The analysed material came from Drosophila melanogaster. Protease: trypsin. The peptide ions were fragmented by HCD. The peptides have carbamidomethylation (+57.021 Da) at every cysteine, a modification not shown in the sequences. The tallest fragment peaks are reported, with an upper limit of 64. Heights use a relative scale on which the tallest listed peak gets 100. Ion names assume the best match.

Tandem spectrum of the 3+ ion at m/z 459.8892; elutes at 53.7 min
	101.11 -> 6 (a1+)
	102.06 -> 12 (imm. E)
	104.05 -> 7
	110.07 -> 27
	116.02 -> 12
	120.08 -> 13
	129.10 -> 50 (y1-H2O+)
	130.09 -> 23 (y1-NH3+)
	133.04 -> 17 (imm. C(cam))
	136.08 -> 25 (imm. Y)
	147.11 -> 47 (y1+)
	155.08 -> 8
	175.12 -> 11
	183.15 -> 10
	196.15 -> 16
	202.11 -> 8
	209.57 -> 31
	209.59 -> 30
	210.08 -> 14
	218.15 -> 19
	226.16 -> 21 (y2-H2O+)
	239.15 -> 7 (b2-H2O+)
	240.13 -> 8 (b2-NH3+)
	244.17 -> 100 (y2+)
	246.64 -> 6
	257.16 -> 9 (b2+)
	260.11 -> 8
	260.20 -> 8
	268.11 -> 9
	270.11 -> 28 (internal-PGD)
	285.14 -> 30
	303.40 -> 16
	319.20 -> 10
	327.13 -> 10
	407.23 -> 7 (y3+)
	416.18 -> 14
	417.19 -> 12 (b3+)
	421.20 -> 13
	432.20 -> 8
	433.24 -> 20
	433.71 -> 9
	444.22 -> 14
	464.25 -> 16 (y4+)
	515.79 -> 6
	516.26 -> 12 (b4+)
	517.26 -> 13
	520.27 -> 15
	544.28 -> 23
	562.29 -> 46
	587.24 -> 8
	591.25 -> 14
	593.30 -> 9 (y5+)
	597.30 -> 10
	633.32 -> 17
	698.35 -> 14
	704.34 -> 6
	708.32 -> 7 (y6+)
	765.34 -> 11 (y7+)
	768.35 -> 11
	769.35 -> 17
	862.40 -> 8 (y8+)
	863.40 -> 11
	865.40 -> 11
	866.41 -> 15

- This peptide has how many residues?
  The peptide has 12 residues.

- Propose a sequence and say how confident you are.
  KQCVPGDEGYPK - very high
Further peaks fit a co-eluting peptide: FHMGNCAENTAK (3+), giving y2+ at 218.15, b2+ at 285.14, y3+ at 319.20, b3+ at 416.18, y4+ at 433.24, y5+ at 562.29, b5+ at 587.24, y6+ at 633.32